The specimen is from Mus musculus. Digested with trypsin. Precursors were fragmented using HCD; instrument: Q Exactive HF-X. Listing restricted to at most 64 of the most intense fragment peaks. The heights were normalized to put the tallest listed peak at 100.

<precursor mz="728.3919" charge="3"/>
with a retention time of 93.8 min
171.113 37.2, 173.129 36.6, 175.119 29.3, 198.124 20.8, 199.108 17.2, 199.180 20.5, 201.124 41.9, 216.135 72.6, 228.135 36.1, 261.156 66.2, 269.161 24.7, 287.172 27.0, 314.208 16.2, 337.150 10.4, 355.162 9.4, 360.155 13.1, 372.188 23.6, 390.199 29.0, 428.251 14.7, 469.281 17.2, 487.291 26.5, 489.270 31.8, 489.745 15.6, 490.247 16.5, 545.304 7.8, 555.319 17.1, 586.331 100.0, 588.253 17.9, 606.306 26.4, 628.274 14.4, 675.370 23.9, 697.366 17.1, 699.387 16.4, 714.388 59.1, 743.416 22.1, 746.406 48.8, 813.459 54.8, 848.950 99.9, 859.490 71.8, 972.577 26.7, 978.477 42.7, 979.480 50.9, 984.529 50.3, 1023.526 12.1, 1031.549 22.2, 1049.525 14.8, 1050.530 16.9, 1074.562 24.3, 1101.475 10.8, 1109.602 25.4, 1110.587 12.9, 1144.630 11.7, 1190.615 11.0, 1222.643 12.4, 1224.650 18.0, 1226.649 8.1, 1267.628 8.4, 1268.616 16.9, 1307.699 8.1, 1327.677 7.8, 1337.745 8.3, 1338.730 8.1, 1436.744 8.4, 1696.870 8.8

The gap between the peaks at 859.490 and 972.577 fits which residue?
A gap of 113.087 fits leucine or isoleucine (L/I), residue mass 113.084.

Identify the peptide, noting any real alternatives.
SKASLPDFLDHIIASVVENK (99%)

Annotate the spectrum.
[(261.156, "y2"), (390.199, "y3"), (489.270, "y4"), (675.370, "y6"), (746.406, "y7"), (859.490, "y8"), (972.577, "y9"), (555.319, "y10++"), (1224.650, "y11"), (1337.745, "y12"), (848.950, "y15++"), (984.529, "y18++"), (699.387, "y19+++"), (216.135, "b2"), (287.172, "b3"), (487.291, "b5"), (606.306, "b11++"), (372.188, "y3-H2O"), (198.124, "b2-H2O"), (199.108, "b2-NH3"), (269.161, "b3-H2O"), (469.281, "b5-H2O"), (173.129, "int. SL-CO"), (201.124, "int. SL"), (360.155, "int. PDF")]